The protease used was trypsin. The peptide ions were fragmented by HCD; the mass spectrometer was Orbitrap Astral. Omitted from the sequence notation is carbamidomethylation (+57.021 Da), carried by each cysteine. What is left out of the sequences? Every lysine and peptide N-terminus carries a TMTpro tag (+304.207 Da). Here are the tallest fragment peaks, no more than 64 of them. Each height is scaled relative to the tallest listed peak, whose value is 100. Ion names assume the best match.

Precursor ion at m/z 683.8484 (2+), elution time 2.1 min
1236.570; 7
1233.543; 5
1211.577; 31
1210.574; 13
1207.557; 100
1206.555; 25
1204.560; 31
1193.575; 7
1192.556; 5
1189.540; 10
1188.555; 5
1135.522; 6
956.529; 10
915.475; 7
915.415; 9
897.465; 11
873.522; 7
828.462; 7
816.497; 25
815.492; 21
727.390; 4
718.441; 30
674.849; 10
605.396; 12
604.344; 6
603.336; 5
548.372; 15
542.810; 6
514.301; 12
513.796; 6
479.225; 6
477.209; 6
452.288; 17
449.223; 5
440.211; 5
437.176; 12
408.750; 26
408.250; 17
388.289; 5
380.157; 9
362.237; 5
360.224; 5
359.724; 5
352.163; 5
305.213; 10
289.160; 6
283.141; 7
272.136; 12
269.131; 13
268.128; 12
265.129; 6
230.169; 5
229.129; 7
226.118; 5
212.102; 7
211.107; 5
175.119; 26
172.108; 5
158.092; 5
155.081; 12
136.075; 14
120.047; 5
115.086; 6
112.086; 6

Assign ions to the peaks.
y1 175.12, y2 289.16, y8 915.42, b1 452.29, b4 727.39, b6 915.48, y1-NH3 158.09, y2-NH3 272.14, b6-H2O 897.47, precursor-H2O++ 674.85, imm(R-NH3) 112.09, imm(Y) 136.08, tag ion 305.21

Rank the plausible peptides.
FTSSTSYNR (prob. 99%)

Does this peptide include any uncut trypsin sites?
Count: 0.

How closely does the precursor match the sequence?
The calculated m/z is 683.8497, so the error is -2.0 ppm.

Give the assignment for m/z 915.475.
m/z 915.475 corresponds to b6, i.e. the first 6 residues (FTSSTS), charge 1+.